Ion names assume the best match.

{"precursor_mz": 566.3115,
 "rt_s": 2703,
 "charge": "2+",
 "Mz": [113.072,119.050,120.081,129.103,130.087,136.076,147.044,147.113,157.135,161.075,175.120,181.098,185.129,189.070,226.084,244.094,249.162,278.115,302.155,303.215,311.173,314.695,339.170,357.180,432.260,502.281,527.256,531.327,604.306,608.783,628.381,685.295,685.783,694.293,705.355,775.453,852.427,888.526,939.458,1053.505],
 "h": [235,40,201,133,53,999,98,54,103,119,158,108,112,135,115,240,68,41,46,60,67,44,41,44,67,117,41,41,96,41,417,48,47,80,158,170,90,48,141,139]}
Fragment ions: y1+ +R = 175.120, y5+ = 531.327, y6+ +P = 628.381, y6++ = 314.695, y7+ +F = 775.453, y8+ +I = 888.526, b2+ +EN = 244.094, b3+ +I = 357.180, b2-H2O+ = 226.084, b3-H2O+ = 339.170, immonium F = 120.081
Sequence: ENIFPAAITR [confident]
Chemical formula: C51H82N14O15
Theoretical neutral mass: 1130.6084 Da
Precursor mass error: +0.0 ppm
Bonds covered: 5 of 9
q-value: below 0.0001
Order not fixed by the main ion series: E1-N2, A6-T9

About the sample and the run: The protease used was trypsin. Fragmentation technique: HCD.